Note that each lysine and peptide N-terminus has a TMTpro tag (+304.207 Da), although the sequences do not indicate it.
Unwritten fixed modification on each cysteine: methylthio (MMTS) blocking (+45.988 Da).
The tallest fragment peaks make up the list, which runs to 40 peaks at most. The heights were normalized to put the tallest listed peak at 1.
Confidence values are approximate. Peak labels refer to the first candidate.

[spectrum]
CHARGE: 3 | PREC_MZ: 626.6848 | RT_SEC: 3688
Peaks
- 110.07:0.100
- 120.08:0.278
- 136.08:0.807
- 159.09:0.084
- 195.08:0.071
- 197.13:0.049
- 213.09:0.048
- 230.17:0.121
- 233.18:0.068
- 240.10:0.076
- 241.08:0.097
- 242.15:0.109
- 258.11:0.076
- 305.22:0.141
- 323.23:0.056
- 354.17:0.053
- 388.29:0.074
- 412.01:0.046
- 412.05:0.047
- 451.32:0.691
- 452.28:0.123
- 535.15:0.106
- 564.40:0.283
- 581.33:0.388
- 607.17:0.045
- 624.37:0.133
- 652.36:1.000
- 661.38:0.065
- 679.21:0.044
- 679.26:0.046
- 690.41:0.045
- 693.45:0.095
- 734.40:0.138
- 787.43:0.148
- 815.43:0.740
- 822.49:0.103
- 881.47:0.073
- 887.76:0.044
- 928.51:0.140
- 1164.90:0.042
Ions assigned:
  451.32 y1 +K
  564.40 y2 +L
  693.45 y3 +E
  822.49 y4 +E
  452.28 b1 +F
  581.33 b2 +E
  652.36 b3 +A
  815.43 b4 +Y
  928.51 b5 +L
  624.37 a3
  787.43 a4
  240.10 internal QE-H2O
  242.15 internal LQ
  258.11 internal QE
  120.08 F immonium
  136.08 Y immonium
  305.22 tag ion
Best candidate: FEAYLQEELK 99%
Modifications: only the fixed ones; Elemental formula: C75[13C]14H138N14[15N]4O25; Intensity explained: 77%; Cleavages seen: 9 of 9; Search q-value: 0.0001; Neutral mass: 1877.033 Da

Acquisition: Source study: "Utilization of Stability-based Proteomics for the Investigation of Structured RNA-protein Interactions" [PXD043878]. The analysed material came from Homo sapiens. Sample details: strain: LNCaP; material: nuclear lysate. The digesting enzyme was trypsin. Fragment spectra were generated by HCD and measured on Orbitrap Exploris 480.